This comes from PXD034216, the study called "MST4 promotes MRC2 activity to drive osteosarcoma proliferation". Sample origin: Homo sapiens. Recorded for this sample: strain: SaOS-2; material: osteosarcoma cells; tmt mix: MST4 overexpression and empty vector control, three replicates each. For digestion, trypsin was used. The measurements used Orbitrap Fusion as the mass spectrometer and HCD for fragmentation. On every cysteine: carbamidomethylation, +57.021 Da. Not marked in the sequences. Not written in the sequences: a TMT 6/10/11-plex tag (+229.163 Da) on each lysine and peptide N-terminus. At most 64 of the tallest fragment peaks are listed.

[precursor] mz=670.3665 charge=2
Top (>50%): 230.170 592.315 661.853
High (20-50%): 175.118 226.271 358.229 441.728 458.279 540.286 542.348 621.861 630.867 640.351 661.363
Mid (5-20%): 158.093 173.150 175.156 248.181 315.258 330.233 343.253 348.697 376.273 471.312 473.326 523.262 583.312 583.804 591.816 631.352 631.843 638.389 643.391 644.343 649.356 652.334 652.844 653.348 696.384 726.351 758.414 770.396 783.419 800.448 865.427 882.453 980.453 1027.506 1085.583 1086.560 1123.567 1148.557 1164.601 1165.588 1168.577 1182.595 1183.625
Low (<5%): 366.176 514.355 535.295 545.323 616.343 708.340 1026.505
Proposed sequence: LDGERPGPNR
Est. probability: 0.95
Precursor error: -1.7 ppm
Intensity explained: 43%
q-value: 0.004
From protein: Metastasis-associated protein MTA1 (MTA1, Q13330)
Position in protein: 436-445
Species: Homo sapiens
Peak assignments: 175.12 (y1+), 540.29 (y5+), 696.38 (y6+), 348.70 (y6++), 882.45 (y8+), 441.73 (y8++), 343.25 (b1+), 458.28 (b2+), 644.34 (b4+), 800.45 (b5+), 583.31 (b9++), 158.09 (y1-NH3+), 523.26 (y5-NH3+), 865.43 (y8-NH3+), 980.45 (y9-NH3+), 783.42 (b5-NH3+), 315.26 (a1+), 661.36 (parent-H2O++), 661.85 (parent-NH3++), 366.18 (int PGPN), 230.17 (tag ion)